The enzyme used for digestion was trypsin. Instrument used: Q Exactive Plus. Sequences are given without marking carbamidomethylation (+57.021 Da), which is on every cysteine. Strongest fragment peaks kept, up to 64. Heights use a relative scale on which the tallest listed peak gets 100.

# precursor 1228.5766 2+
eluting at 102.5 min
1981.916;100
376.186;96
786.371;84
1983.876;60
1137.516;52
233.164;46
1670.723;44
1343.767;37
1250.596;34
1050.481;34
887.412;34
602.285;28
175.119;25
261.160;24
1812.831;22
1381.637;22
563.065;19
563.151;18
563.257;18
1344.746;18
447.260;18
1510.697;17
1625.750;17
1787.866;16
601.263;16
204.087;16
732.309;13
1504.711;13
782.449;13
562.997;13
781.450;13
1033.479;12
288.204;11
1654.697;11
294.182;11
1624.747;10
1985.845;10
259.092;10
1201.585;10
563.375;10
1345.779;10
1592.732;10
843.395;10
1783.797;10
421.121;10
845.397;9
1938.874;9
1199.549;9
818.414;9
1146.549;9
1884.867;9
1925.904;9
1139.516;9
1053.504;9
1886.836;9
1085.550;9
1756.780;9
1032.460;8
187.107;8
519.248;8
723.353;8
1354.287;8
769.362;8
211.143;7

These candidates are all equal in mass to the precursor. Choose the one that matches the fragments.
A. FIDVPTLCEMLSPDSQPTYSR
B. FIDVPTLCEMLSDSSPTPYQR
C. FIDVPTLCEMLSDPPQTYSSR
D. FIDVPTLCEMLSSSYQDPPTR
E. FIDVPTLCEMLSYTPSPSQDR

E

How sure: 99%
Peaks accounted for: y17 = 1981.916, b3 = 376.186, y7 = 786.371, y10 = 1137.516, a2 = 233.164, y14 = 1670.723, y11 = 1250.596, y9 = 1050.481, y8 = 887.412, y5 = 602.285, y1 = 175.119, b2 = 261.160, y12 = 1381.637, y13 = 1510.697, internal PTLCE = 601.263, internal PTLCEM = 732.309, y15 = 1783.797, internal CEM = 421.121, y16 = 1884.867, y9-H2O = 1032.460